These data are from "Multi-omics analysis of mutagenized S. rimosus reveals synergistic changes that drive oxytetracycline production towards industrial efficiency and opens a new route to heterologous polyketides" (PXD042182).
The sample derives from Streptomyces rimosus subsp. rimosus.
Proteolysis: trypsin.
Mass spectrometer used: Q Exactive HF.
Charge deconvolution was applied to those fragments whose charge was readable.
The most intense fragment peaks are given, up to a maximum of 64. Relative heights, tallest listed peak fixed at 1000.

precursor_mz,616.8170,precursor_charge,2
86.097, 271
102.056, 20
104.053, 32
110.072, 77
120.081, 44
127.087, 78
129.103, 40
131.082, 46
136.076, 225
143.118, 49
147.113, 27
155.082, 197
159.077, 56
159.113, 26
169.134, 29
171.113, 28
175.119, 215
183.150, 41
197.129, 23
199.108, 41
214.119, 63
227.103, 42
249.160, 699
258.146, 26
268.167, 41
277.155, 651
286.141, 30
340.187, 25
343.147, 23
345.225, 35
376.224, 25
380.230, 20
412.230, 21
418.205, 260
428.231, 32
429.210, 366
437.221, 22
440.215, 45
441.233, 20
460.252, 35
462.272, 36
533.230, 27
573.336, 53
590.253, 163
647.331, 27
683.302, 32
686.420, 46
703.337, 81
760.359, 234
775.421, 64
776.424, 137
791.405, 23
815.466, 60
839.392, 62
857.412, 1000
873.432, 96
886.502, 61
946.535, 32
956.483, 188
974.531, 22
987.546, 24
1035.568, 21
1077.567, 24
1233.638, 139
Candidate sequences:
1. YIVPGLGDAGDR 99%
Modified residues: none | Chemical formula: C54H85N15O18 | Error: -0.2 ppm | Matched intensity: 74% | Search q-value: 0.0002 | From protein: Uracil phosphoribosyltransferase (upp, A0ABY3Z1E2) | Location: 244-255 | Protein's organism: Streptomyces rimosus
Peaks accounted for:
86.097, 271 (immonium L/I)
102.056, 20 (?)
104.053, 32 (?)
110.072, 77 (?)
120.081, 44 (?)
127.087, 78 (int(PG-CO))
129.103, 40 (?)
131.082, 46 (?)
136.076, 225 (immonium Y)
143.118, 49 (int(GL-CO))
147.113, 27 (?)
155.082, 197 (int(PG))
159.077, 56 (?)
159.113, 26 (?)
169.134, 29 (int(VP-CO))
171.113, 28 (int(GL))
175.119, 215 (y1+)
183.150, 41 (?)
197.129, 23 (int(VP))
199.108, 41 (?)
214.119, 63 (?)
227.103, 42 (?)
249.160, 699 (a2+)
258.146, 26 (?)
268.167, 41 (int(PGL))
277.155, 651 (b2+)
286.141, 30 (int(LGD))
340.187, 25 (?)
343.147, 23 (?)
345.225, 35 (?)
376.224, 25 (b3+)
380.230, 20 (?)
412.230, 21 (?)
418.205, 260 (y4+)
428.231, 32 (?)
429.210, 366 (y9++)
437.221, 22 (?)
440.215, 45 (int(PGLGD))
441.233, 20 (?)
460.252, 35 (?)
462.272, 36 (?)
533.230, 27 (y5+)
573.336, 53 (?)
590.253, 163 (y6+)
647.331, 27 (?)
683.302, 32 (?)
686.420, 46 (?)
703.337, 81 (y7+)
760.359, 234 (y8+)
775.421, 64 (?)
776.424, 137 (?)
791.405, 23 (?)
815.466, 60 (?)
839.392, 62 (?)
857.412, 1000 (y9+)
873.432, 96 (?)
886.502, 61 (?)
946.535, 32 (?)
956.483, 188 (y10+)
974.531, 22 (?)
987.546, 24 (?)
1035.568, 21 (?)
1077.567, 24 (?)
1233.638, 139 (?)